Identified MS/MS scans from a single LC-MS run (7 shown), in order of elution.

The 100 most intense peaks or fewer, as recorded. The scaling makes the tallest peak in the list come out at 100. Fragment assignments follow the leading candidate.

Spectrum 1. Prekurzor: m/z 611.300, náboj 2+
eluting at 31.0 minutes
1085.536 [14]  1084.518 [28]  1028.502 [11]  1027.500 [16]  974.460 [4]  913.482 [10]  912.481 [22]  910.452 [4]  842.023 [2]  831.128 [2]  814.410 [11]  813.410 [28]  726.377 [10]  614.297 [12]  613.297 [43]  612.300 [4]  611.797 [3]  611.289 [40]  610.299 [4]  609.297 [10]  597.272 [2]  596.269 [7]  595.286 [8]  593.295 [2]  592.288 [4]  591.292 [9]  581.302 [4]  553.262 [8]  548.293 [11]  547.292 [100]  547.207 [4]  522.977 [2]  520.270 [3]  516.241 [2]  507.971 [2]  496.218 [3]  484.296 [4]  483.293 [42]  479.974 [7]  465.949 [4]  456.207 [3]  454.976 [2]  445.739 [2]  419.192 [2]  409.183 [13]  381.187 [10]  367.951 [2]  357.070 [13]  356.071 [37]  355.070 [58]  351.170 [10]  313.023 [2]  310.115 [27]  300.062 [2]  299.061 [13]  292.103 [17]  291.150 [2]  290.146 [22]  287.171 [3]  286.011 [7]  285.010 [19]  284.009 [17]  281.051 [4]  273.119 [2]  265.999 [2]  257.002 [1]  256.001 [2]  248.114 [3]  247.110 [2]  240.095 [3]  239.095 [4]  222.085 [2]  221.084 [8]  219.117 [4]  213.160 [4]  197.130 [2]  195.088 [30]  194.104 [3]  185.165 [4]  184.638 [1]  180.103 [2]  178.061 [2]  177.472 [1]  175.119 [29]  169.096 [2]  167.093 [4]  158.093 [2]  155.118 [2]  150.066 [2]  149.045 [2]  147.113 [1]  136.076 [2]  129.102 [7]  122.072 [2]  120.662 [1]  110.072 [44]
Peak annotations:
- y1, 175.119
- y2, 290.146
- y3, 419.192
- y4, 516.241
- y5, 613.297
- y6, 726.377
- y7, 813.410
- y8, 912.481
- y9, 1027.500
- y10, 1084.518
- b2, 195.088
- b3, 310.115
- b4, 409.183
- b5, 496.218
- b6, 609.297
- y1-NH3, 158.093
- y2-NH3, 273.119
- y5-H2O, 595.286
- y5-NH3, 596.269
- b3-H2O, 292.103
- b6-H2O, 591.292
- a2, 167.093
- a4, 381.187
- a6, 581.302
- imm(H), 110.072
- y2 isotope, 291.150
- y5-NH3 isotope, 597.272
- b6 isotope, 610.299
- y5 isotope, 614.297
- y7 isotope, 814.410
- y8 isotope, 913.482
- y9 isotope, 1028.502
Best candidate: HGDVSLPPEDR [90%]
Chemical formula: C51H80N16O19 | Calculated mass: 1220.5786 Da | Protein match: STAM-binding protein (STAMBP, O95630) | Location: 4-14

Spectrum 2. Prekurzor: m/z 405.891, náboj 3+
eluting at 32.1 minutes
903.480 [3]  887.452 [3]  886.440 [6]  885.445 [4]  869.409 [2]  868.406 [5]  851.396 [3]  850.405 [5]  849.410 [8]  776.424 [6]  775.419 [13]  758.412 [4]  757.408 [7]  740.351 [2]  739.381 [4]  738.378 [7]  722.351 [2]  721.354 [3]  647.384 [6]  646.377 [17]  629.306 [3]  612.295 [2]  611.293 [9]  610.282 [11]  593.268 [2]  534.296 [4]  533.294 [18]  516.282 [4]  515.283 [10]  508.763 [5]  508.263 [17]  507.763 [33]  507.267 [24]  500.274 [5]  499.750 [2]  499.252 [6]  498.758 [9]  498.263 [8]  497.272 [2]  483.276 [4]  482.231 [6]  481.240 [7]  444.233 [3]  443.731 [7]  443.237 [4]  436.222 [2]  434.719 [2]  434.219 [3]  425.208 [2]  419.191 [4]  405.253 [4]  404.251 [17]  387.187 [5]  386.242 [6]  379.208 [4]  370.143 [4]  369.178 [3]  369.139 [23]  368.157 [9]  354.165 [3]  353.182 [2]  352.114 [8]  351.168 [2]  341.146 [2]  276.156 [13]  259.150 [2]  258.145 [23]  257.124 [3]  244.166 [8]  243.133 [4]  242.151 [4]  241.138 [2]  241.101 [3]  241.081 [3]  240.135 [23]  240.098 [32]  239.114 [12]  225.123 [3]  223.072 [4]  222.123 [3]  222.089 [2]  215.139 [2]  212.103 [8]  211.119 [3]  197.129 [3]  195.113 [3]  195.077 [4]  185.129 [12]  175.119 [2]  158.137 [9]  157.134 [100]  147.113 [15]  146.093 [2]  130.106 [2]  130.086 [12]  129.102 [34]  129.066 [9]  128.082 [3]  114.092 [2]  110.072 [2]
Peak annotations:
- y1, 147.113
- y2, 276.156
- y3, 404.251
- y4, 533.294
- y5, 646.377
- y6, 775.419
- y7, 903.480
- b2, 185.129
- y1-H2O, 129.102
- y1-NH3, 130.086
- y2-H2O, 258.145
- y3-H2O, 386.242
- y4-H2O, 515.283
- y6-H2O, 757.408
- y6-H2O^2+, 379.208
- y7-H2O^2+, 443.237
- y7-NH3^2+, 443.731
- y8-H2O^2+, 507.267
- y8-NH3^2+, 507.763
- a2, 157.134
- int. EL-CO, 215.139
- int. EL-H2O, 225.123
- int. IQ, 242.151
- int. EL, 243.133
- int. QQ, 257.124
- int. EKE-H2O, 369.178
- int. EKE, 387.187
- int. IQQE, 499.252
- int. ELEK, 500.274
- y1-H2O isotope, 130.106
- a2 isotope, 158.137
- y2-H2O isotope, 259.150
- y3 isotope, 405.253
- y7-NH3^2+ isotope, 444.233
- y8-NH3^2+ isotope, 508.263
- y8-NH3^2+ 2nd isotope, 508.763
- y4-H2O isotope, 516.282
- y4 isotope, 534.296
- y5 isotope, 647.384
- y6-H2O isotope, 758.412
- y6 isotope, 776.424
Best candidate: AIQQELEKEK [99%]
Chemical formula: C52H90N14O19 | Calculated mass: 1214.6507 Da | Protein match: STAM-binding protein (STAMBP, O95630) | Location: 137-146

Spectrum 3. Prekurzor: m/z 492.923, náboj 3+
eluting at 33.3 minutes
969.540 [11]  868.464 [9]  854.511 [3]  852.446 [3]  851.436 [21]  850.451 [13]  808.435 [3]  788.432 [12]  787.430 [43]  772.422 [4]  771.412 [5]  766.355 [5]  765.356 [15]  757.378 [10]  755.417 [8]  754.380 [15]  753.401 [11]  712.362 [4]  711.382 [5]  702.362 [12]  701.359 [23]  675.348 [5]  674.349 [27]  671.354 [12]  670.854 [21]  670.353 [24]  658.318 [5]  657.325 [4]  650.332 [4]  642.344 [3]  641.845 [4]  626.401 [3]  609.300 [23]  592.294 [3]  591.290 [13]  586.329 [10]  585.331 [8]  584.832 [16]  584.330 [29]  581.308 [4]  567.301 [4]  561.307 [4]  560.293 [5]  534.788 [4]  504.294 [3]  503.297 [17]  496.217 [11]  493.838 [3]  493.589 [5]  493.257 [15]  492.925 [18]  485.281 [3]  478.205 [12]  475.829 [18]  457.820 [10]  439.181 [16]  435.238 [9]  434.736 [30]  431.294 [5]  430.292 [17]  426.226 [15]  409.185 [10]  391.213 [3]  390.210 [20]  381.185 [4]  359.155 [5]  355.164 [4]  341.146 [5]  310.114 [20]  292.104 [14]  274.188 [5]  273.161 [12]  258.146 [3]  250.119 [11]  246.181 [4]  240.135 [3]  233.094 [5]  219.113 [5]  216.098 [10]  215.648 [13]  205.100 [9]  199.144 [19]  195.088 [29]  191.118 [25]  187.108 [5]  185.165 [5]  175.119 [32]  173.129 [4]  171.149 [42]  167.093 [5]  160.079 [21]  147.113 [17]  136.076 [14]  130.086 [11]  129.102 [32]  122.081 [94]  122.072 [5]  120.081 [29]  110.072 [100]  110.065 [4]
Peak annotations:
- y1, 175.119
- y2, 274.188
- y3, 430.292
- y3^2+, 215.648
- y4^2+, 273.161
- y6, 771.412
- y7, 868.464
- y7^2+, 434.736
- y9^2+, 534.788
- y10^2+, 584.330
- y11^2+, 641.845
- y12^2+, 670.353
- b2, 195.088
- b3, 310.114
- b4, 409.185
- b5, 496.217
- b6, 609.300
- y5-NH3, 657.325
- y6-H2O, 753.401
- y6-NH3, 754.380
- y7-H2O, 850.451
- y7-NH3, 851.436
- y7-NH3^2+, 426.226
- b3-H2O, 292.104
- b5-H2O, 478.205
- b6-H2O, 591.290
- a2, 167.093
- a6, 581.308
- precursor^3+, 492.925
- int. VS, 187.108
- int. GDVS, 359.155
- int. PPED, 439.181
- imm(H), 110.072
- y3 isotope, 431.294
- y7^2+ isotope, 435.238
- precursor^3+ isotope, 493.257
- precursor^3+ 2nd isotope, 493.589
- y10^2+ isotope, 584.832
- y10^2+ 2nd isotope, 585.331
- b6-H2O isotope, 592.294
- y11^2+ isotope, 642.344
- y12^2+ isotope, 670.854
- y12^2+ 2nd isotope, 671.354
- y6 isotope, 772.422
- y7-NH3 isotope, 852.446
Best candidate: HGDVSLPPEDRVR [99%]
Chemical formula: C62H101N21O21 | Calculated mass: 1475.7481 Da | Protein match: STAM-binding protein (STAMBP, O95630) | Location: 4-16

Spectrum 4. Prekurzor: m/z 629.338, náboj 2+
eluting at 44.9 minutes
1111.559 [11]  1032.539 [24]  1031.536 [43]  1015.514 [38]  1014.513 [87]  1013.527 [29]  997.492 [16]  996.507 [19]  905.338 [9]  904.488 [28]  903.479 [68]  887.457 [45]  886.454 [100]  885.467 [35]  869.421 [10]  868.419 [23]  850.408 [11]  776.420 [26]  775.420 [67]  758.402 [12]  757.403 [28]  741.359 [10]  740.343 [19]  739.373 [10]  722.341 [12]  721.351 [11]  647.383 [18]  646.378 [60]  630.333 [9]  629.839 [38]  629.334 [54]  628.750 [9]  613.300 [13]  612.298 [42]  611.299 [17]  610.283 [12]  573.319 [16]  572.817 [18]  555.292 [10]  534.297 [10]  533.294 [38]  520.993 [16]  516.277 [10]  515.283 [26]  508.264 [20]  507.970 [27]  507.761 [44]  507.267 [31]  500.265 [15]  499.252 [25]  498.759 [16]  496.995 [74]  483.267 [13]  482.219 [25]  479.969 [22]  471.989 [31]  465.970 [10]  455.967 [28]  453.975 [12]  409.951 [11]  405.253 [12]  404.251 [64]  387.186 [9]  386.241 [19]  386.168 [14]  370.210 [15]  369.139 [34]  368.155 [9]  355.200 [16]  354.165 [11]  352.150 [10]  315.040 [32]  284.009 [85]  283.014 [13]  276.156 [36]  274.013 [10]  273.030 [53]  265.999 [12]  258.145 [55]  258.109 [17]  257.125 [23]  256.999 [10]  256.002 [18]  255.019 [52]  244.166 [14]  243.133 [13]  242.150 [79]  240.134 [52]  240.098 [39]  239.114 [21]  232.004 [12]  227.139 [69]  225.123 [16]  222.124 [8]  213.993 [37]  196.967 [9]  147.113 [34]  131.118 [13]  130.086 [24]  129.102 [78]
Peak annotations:
- y1, 147.113
- y2, 276.156
- y3, 404.251
- y4, 533.294
- y5, 646.378
- y6, 775.420
- y7, 903.479
- y8, 1031.536
- y8^2+, 516.277
- y9^2+, 572.817
- b2, 227.139
- b3, 355.200
- b5, 612.298
- b9, 1111.559
- y1-H2O, 129.102
- y1-NH3, 130.086
- y2-H2O, 258.145
- y3-H2O, 386.241
- y4-H2O, 515.283
- y6-H2O, 757.403
- y7-H2O, 885.467
- y7-NH3, 886.454
- y8-H2O, 1013.527
- y8-NH3, 1014.513
- y8-H2O^2+, 507.267
- y8-NH3^2+, 507.761
- precursor^2+, 629.334
- int. EL-H2O, 225.123
- int. QE-H2O, 240.098
- int. IQ, 242.150
- int. EL, 243.133
- int. QQ, 257.125
- int. QE, 258.109
- int. QQE-H2O, 368.155
- int. IQQ, 370.210
- int. QQE, 386.168
- int. EKE, 387.186
- int. IQQE, 499.252
- y3 isotope, 405.253
- y8-NH3^2+ isotope, 508.264
- y4 isotope, 534.297
- y9^2+ isotope, 573.319
- b5 isotope, 613.300
- precursor^2+ isotope, 629.839
- y5 isotope, 647.383
- y6-H2O isotope, 758.402
- y6 isotope, 776.420
- y7-NH3 isotope, 887.457
- y7 isotope, 904.488
- y8-NH3 isotope, 1015.514
- y8 isotope, 1032.539
Best candidate: (+42.01)-AIQQELEKEK [99%]
Chemical formula: C54H92N14O20 | Calculated mass: 1256.6612 Da | Protein match: STAM-binding protein (STAMBP, O95630) | Location: 137-146

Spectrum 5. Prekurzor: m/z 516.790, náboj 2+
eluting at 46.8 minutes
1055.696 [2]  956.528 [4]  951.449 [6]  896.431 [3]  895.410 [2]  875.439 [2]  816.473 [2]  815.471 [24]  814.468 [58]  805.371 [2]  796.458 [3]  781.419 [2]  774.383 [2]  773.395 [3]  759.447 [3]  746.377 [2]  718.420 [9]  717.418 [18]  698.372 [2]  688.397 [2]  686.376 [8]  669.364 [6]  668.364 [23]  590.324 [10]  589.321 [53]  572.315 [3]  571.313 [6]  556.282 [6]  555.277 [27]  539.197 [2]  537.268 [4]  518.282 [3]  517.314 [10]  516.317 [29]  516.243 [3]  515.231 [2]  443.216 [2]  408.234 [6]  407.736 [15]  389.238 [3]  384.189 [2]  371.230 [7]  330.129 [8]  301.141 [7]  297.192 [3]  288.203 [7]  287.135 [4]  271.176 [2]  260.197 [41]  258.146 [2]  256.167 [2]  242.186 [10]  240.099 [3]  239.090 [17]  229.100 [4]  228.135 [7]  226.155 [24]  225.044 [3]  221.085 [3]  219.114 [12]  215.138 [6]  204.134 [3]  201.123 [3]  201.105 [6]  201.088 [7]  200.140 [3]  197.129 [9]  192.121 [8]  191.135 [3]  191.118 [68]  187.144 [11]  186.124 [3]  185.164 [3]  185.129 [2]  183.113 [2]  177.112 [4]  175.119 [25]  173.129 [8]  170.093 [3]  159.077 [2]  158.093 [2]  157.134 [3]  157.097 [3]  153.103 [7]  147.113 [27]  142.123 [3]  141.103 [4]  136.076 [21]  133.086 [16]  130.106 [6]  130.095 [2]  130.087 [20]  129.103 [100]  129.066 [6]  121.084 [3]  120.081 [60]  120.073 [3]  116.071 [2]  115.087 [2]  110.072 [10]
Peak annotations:
- y1, 147.113
- y2, 260.197
- y3, 389.238
- y5, 589.321
- y6, 717.418
- y7, 814.468
- y7^2+, 407.736
- b2, 219.114
- y1-H2O, 129.103
- y1-NH3, 130.087
- y2-H2O, 242.186
- y3-H2O, 371.230
- y5-H2O, 571.313
- y7-H2O, 796.458
- b2-H2O, 201.105
- a2, 191.118
- int. KA, 200.140
- int. AE, 201.088
- int. PK, 226.155
- int. PKA, 297.192
- int. AEE, 330.129
- int. AEEL, 443.216
- int. PKAEE, 555.277
- int. PKAEEL, 668.364
- imm(F), 120.081
- imm(F) isotope, 121.084
- y1-H2O isotope, 130.106
- a2 isotope, 192.121
- y7^2+ isotope, 408.234
- int. PKAEE isotope, 556.282
- y5-H2O isotope, 572.315
- y5 isotope, 590.324
- int. PKAEEL isotope, 669.364
- y6 isotope, 718.420
- y7 isotope, 815.471
- y7 2nd isotope, 816.473
Best candidate: AFPKAEELK [99%]
Chemical formula: C48H77N11O14 | Calculated mass: 1031.5651 Da | Protein match: STAM-binding protein (STAMBP, O95630) | Location: 99-107

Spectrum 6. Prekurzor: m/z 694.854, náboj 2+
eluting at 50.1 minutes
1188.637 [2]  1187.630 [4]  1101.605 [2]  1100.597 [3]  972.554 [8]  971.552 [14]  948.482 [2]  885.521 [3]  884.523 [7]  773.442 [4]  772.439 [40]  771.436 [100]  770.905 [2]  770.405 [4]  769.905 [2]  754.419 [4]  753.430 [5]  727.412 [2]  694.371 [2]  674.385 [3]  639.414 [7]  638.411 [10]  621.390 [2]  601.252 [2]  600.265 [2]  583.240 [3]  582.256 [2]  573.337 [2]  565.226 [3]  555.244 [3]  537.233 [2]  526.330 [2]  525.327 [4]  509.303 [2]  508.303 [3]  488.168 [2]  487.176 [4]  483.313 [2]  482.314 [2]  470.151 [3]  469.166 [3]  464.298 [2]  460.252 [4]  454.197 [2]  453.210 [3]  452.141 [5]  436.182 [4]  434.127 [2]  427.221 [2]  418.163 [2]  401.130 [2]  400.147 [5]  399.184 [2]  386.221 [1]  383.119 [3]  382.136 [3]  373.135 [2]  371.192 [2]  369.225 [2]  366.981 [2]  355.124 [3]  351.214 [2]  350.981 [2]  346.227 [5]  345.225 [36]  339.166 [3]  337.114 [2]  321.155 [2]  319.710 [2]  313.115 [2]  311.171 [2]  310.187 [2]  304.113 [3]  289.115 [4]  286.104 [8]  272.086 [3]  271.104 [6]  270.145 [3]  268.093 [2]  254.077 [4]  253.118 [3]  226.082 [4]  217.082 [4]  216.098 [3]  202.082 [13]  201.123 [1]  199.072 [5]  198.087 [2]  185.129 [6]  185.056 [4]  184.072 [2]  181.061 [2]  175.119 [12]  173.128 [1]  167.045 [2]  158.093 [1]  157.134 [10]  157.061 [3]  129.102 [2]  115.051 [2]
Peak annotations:
- y1, 175.119
- y3, 345.225
- y4, 460.252
- y5, 573.337
- y6, 674.385
- y7, 771.436
- y7^2+, 386.221
- y8, 884.523
- y9, 971.552
- y10, 1100.597
- y11, 1187.630
- b2, 202.082
- b3, 289.115
- y1-NH3, 158.093
- y7-H2O, 753.430
- b2-H2O, 184.072
- b2-NH3, 185.056
- b3-H2O, 271.104
- b3-NH3, 272.086
- b4-H2O, 400.147
- b4-NH3, 401.130
- b5-H2O, 487.176
- b6-H2O, 600.265
- b6-NH3, 601.252
- int. SI-CO, 173.128
- int. SE-H2O, 199.072
- int. SI, 201.123
- int. SE, 217.082
- int. SES-H2O, 286.104
- int. SES, 304.113
- int. ESIP, 427.221
- y3 isotope, 346.227
- y7 isotope, 772.439
- y7 2nd isotope, 773.442
- y8 isotope, 885.521
- y9 isotope, 972.554
- y10 isotope, 1101.605
- y11 isotope, 1188.637
Best candidate: SNSESIPTIDGLR [99%]
Chemical formula: C57H97N17O23 | Calculated mass: 1387.6943 Da | Protein match: STAM-binding protein (STAMBP, O95630) | Location: 243-255

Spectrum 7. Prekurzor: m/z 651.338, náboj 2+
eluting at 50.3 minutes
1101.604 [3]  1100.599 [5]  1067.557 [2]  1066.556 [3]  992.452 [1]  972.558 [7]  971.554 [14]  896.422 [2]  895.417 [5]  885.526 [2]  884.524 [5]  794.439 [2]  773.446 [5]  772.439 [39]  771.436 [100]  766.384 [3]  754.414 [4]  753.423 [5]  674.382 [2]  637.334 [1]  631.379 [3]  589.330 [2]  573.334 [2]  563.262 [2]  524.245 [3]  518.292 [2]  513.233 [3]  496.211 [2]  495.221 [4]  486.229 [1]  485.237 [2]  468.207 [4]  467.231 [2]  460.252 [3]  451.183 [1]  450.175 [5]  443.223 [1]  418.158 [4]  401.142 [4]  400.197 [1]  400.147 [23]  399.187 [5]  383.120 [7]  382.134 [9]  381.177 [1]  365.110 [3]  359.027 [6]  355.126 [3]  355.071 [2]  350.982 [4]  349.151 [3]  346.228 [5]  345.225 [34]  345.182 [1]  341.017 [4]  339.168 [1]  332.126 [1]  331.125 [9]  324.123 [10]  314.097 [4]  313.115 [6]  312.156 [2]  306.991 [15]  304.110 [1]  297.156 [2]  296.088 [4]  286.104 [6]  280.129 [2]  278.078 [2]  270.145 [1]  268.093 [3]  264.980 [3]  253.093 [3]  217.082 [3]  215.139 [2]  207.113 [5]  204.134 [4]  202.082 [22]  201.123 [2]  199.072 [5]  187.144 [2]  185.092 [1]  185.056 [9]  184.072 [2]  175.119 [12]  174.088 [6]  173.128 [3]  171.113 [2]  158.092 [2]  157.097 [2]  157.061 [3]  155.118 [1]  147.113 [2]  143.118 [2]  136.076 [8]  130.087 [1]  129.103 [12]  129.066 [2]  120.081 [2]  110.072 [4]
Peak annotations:
- y1, 175.119
- y3, 345.225
- y4, 460.252
- y5, 573.334
- y6, 674.382
- y7, 771.436
- y8, 884.524
- y9, 971.554
- y10, 1100.599
- b2, 202.082
- b3, 331.125
- b4, 418.158
- y1-NH3, 158.092
- y4-NH3, 443.223
- y7-H2O, 753.423
- y7-NH3, 754.414
- b2-H2O, 184.072
- b2-NH3, 185.056
- b3-H2O, 313.115
- b3-NH3, 314.097
- b4-H2O, 400.147
- b5-H2O, 513.233
- a2, 174.088
- int. GL-CO, 143.118
- int. GL, 171.113
- int. SI-CO, 173.128
- int. TI-CO, 187.144
- int. SE-H2O, 199.072
- int. SI, 201.123
- int. TI, 215.139
- int. SE, 217.082
- b3 isotope, 332.126
- y3 isotope, 346.228
- y7 isotope, 772.439
- y7 2nd isotope, 773.446
- y8 isotope, 885.526
- y9 isotope, 972.558
- y10 isotope, 1101.604
Best candidate: NSESIPTIDGLR [99%]
Chemical formula: C54H92N16O21 | Calculated mass: 1300.6623 Da | Protein match: STAM-binding protein (STAMBP, O95630) | Location: 244-255

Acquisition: Species sampled: Homo sapiens. Dissociation method: HCD.